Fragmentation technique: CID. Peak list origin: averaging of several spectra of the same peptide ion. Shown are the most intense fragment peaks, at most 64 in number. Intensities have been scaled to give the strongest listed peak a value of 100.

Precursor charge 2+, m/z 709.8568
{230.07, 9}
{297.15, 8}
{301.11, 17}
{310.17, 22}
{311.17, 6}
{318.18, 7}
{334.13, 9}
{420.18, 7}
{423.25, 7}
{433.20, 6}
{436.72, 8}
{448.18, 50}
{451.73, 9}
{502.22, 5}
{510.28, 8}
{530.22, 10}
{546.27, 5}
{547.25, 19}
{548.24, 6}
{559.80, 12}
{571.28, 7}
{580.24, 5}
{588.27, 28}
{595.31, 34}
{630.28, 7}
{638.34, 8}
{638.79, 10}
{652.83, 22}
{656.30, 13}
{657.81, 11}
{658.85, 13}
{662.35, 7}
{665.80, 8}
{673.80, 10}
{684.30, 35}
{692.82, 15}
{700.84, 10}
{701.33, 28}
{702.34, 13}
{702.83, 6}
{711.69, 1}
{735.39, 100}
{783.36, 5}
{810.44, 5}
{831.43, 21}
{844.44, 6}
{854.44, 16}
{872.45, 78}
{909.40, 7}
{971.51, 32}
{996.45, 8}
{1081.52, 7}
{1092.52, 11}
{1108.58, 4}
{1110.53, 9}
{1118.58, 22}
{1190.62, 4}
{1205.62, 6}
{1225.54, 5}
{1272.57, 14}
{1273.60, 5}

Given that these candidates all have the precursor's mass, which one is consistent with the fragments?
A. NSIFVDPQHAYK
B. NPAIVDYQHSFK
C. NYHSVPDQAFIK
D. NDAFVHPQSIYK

The answer is D, NDAFVHPQSIYK. The b and y ions that match come to 3 for A, 2 for B, 4 for C and 20 for D.

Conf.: 0.99
Fragment assignments:
230.07 b2
301.11 b3
310.17 y2
311.17 y2 isotope
318.18 int AFV
334.13 b6-NH3++
420.18 a4
423.25 y3
433.20 int DAFV
436.72 y7++
448.18 b4
510.28 y4
530.22 b5-NH3
546.27 b10-H2O++
547.25 b5
548.24 b5 isotope
559.80 y9++
595.31 y10++
638.34 y5
652.83 y11++
656.30 a6
684.30 b6
700.84 p-H2O++
701.33 p-NH3++
735.39 y6
854.44 y7-H2O
872.45 y7
909.40 b8
971.51 y8
996.45 b9
1092.52 b10-NH3
1118.58 y9
1272.57 b11